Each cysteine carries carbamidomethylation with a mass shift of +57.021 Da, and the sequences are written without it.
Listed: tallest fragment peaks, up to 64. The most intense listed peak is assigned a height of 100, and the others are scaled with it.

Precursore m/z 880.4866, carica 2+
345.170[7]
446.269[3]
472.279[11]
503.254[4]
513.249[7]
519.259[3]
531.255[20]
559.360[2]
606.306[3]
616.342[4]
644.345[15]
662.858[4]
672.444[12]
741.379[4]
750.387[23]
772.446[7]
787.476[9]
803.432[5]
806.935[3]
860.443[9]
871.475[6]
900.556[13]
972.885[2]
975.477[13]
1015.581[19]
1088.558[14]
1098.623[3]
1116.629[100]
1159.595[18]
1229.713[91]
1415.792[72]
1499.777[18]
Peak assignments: 446.269 y(4)+, 559.360 y(5)+, 672.444 y(6)+, 787.476 y(7)+, 900.556 y(8)+, 1015.581 y(9)+, 1116.629 y(10)+, 1229.713 y(11)+, 1415.792 y(12)+, 772.446 y(13)++, 531.255 b(4)+, 644.345 b(5)+, 1098.623 y(10)-H2O+, 513.249 b(4)-H2O+, 871.475 precursor-H2O++
Leading candidate: TDKWITDLDLLTGLR (99%)
Precursor error: +4.0 ppm
Explained intensity: 72%
Bond coverage: 10 of 14
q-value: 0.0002
Residues the ladder does not order: T1-D2, T12-R15

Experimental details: Organism(s): Arabidopsis thaliana. Experimental condition: material: rosette leaf, StrepTactin affinity eluate. Proteolysis: trypsin. Acquisition instrument: Q Exactive.